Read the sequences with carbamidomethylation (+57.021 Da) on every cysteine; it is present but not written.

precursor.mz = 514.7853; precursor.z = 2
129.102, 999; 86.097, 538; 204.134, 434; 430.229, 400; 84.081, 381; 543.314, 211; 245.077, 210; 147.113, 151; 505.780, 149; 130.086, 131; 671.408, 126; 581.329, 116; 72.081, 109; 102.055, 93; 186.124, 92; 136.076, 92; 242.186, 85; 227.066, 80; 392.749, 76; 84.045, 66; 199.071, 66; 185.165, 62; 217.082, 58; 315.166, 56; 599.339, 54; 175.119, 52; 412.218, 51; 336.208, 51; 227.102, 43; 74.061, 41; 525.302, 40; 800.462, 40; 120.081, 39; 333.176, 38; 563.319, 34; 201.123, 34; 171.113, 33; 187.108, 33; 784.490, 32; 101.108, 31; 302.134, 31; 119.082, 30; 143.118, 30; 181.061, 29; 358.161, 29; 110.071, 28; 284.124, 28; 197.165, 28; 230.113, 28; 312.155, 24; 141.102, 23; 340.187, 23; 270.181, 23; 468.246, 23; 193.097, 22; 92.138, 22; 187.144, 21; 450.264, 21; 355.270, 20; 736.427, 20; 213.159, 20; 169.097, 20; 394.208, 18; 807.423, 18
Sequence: Q[Deamidated]DIKLPEGK [high]
Modifications: deamidation on Q1 | Chemical formula: C45H77N11O16 | Bond coverage: 8 of 8 | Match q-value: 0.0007 | Organism: Acetivibrio thermocellus | Precursor neutral mass: 1027.556 Da | Residues whose order the peaks leave open: none
Interpreted peaks:
147.113 → y1
204.134 → y2
333.176 → y3
430.229 → y4
543.314 → y5
671.408 → y6
336.208 → y6++
784.490 → y7
392.749 → y7++
450.264 → y8++
245.077 → b2
358.161 → b3
599.339 → b5
129.102 → y1-H2O
130.086 → y1-NH3
186.124 → y2-H2O
187.108 → y2-NH3
315.166 → y3-H2O
412.218 → y4-H2O
525.302 → y5-H2O
227.066 → b2-H2O
468.246 → b4-H2O
581.329 → b5-H2O
340.187 → b6-NH3++
807.423 → b7-H2O
102.055 → a1
217.082 → a2
505.780 → precursor-H2O++
227.102 → int. PE
242.186 → int. IK
284.124 → int. PEG
355.270 → int. IKL
84.045 → E-H2O immonium
84.081 → K-NH3 immonium
86.097 → L/I immonium
101.108 → K immonium

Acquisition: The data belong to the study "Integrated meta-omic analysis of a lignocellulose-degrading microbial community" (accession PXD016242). Proteolysis: trypsin. Peptides were fragmented with HCD and the spectra were recorded on Q Exactive.